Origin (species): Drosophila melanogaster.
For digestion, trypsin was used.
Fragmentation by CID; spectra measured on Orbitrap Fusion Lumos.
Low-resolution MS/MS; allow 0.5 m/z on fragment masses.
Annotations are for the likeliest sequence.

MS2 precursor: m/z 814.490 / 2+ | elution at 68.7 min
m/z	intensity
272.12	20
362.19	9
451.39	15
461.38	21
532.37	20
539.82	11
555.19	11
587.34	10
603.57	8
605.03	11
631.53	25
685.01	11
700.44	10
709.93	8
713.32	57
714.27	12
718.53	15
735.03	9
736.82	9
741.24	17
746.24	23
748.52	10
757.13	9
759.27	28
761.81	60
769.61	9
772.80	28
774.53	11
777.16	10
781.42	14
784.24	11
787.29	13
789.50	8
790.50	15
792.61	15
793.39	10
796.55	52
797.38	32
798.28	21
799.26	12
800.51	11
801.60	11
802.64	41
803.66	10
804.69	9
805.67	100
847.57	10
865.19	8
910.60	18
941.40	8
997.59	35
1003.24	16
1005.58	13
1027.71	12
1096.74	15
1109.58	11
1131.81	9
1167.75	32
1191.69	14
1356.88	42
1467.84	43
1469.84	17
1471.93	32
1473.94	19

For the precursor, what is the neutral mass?
Subtract 1.00728 from the m/z and multiply the result by 2: 1626.965 Da.

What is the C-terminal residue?
Arginine [R].

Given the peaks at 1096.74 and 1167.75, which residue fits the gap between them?
It works out to 71.01, which fits alanine (A) (residue mass 71.04).

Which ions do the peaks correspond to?
y2 at 272.12 | y6 at 700.44 | y8 at 910.60 | y9 at 997.59 | y10 at 1096.74 | y11 at 1167.75 | b1 at 362.19 | b2 at 461.38 | b3 at 532.37 | b4 at 631.53 | b5 at 718.53 | b8 at 1027.71 | b11 at 1356.88 | y7-NH3 at 796.55 | a4 at 603.57 | parent-H2O(2+) at 805.67 | y7-NH3+i at 797.38

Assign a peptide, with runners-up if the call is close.
(+304.21)-GVAVSPIVTVEPR
Chance of being right: 0.99

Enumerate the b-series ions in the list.
b1, b2, b3, b4, b5, b8 and b11.

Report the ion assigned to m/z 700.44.
Peak at m/z 700.44, assigned y6: the last 6 residues (VTVEPR), charge 1+.

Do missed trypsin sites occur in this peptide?
Missed cleavages: none.